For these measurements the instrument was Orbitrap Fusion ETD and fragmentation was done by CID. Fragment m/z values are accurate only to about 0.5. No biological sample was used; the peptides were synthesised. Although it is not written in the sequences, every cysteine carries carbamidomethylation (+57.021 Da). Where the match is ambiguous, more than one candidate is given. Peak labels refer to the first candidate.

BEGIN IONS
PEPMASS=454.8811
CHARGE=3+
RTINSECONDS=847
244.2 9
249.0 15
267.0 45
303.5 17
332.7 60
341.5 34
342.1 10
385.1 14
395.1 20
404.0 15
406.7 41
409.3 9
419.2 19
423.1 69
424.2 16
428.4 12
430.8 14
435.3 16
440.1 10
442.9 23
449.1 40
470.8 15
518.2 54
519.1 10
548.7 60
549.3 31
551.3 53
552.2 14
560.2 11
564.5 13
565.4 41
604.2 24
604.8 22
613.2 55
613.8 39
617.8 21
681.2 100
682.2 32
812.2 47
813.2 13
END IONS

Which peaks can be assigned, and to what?
244.2: y2 +PK
404.0: y3 +C
518.2: y4 +N
681.2: y5 +Y
812.2: y6 +M
406.7: y6 2+
470.8: y7 2+ +K
548.7: y9 2+ +GV
613.2: y10 2+ +E
409.3: y10 3+
267.0: b2 +HE
551.3: b5 +GVK
342.1: b6 2+ +M
560.2: b9 2+ +YNC
604.2: y10-H2O 2+
249.0: b2-H2O
395.1: a4
423.1: b4 or b7 2+
449.1: parent-H2O 3+
519.1: y4 M+1
552.2: b5 M+1
682.2: y5 M+1
813.2: y6 M+1

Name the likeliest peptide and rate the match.
HEGVKMYNCPK
Match confidence: 99%

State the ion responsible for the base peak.
For m/z 681.2, the assignment is y5: the last 5 residues (YNCPK), charge 1+.